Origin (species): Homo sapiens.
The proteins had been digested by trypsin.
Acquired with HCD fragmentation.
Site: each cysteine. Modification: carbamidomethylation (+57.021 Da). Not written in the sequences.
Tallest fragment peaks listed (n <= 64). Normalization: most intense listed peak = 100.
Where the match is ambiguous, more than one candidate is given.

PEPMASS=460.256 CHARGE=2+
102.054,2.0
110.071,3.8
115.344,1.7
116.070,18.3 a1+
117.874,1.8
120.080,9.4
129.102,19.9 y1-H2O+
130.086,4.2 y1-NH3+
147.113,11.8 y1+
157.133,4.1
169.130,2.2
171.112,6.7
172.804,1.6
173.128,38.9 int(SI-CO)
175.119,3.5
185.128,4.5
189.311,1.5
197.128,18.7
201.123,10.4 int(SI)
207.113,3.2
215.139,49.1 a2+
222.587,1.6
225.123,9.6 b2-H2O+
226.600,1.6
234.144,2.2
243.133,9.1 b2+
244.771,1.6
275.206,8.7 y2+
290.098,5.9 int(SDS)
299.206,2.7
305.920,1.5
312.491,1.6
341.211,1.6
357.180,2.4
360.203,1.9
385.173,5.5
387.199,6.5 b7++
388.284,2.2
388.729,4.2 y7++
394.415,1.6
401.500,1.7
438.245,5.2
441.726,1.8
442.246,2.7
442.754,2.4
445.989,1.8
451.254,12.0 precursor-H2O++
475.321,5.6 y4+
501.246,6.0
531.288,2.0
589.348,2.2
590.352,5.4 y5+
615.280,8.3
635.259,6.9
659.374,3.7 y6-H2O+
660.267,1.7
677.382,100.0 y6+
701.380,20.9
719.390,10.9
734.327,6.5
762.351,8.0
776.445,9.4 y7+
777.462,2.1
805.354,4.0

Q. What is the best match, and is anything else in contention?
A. {"(ac)-TVSDSIKK": 0.99}

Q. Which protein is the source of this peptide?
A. Talin-1 (TLN1, Q9Y490), residues 1639 to 1646.

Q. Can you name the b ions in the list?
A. b2 and b7.

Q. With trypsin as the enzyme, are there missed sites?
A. The sequence shows 1: after K7.

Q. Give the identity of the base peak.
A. The peak at m/z 677.382 comes from y6+, that is, the last 6 residues (SDSIKK), charge 1+.